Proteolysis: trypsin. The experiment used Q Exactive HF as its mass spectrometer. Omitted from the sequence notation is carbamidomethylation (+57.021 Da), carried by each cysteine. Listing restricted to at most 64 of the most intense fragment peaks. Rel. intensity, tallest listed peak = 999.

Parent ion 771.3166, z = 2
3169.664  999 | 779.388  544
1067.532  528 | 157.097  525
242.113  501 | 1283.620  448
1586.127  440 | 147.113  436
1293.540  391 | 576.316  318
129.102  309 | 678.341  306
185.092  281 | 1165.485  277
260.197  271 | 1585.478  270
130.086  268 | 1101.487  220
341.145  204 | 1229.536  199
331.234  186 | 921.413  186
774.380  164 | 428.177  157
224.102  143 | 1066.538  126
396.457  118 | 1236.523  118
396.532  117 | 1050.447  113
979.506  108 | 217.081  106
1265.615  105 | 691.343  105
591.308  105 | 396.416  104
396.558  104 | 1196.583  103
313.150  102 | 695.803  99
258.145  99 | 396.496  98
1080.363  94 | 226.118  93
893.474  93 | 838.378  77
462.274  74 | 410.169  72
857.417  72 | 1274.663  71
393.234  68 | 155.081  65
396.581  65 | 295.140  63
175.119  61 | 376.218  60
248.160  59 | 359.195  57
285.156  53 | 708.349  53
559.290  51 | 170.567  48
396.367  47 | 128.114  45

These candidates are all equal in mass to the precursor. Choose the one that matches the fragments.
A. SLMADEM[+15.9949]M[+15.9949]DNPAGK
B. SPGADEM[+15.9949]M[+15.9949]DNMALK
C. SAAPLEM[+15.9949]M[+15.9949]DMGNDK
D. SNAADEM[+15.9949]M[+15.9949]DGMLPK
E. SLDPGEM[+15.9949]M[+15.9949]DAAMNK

B, which is SPGADEM[+15.9949]M[+15.9949]DNMALK. Matching the b and y ions to the spectrum gives 1 for A, 12 for B, 1 for C, 1 for D and 1 for E.

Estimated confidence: very high
Ion assignments: 157.097 a2; 242.113 b3; 147.113 y1; 1293.540 y12-64; 576.316 y5; 129.102 y1-18; 185.092 b2; 1165.485 y10-64; 260.197 y2; 130.086 y1-17; 341.145 PGAD internal; 331.234 y3; 921.413 y8-64; 774.380 y7-64; 428.177 b5; 224.102 b3-18; 1236.523 y11-64; 691.343 y6; 313.150 b4; 1080.363 b10; 226.118 PGA internal; 838.378 y7; 462.274 y4; 410.169 b5-18; 295.140 b4-18; 285.156 a4; 559.290 y5-17
Further peaks fit a co-eluting peptide: SGISESSLTSTNQTK [z=2] - 248.160 y2; 258.145 b3; 376.218 y3; 591.308 y5; 678.341 y6; 779.388 y7; 979.506 y9; 1066.538 y10